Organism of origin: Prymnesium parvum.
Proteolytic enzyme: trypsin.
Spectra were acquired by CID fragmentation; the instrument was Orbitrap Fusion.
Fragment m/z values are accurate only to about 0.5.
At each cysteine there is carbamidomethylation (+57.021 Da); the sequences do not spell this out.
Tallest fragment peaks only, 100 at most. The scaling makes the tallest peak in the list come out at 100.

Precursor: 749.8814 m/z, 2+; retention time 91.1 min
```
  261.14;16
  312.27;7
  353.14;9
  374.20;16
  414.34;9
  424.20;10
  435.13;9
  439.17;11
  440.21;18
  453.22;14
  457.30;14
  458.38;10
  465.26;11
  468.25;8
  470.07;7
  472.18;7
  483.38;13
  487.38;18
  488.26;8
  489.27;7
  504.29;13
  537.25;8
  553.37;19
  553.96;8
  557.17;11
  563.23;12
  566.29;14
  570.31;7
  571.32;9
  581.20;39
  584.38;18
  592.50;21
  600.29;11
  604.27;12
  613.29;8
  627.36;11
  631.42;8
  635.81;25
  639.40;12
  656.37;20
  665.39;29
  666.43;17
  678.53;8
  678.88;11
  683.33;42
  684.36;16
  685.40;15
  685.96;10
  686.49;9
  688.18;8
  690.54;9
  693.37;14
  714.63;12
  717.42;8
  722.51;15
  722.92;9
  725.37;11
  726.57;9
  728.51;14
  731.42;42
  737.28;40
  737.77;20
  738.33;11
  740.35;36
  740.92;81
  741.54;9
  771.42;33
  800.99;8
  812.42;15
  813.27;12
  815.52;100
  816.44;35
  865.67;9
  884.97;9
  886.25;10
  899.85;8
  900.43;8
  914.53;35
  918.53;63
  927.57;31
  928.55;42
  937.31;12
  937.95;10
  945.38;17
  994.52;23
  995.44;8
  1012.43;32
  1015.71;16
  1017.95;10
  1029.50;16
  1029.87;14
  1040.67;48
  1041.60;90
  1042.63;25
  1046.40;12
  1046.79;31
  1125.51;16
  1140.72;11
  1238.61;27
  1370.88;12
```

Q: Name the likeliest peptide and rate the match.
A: [Acetyl]-ADSHQFGNILLGGK (confidence 0.99)

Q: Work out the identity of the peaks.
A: {"y3": 261.14, "y4": 374.20, "y5": 487.38, "y6": 600.29, "y8": 771.42, "y9": 918.53, "y10": 1046.79, "y11(2+)": 592.50, "y12(2+)": 635.81, "y13(2+)": 693.37, "b4": 453.22, "b5": 581.20, "b9": 1012.43, "b10": 1125.51, "b11": 1238.61, "y9-H2O": 900.43, "b4-H2O": 435.13, "b5-H2O": 563.23, "b9-H2O": 994.52, "prec-H2O(2+)": 740.92, "y5+i": 488.26}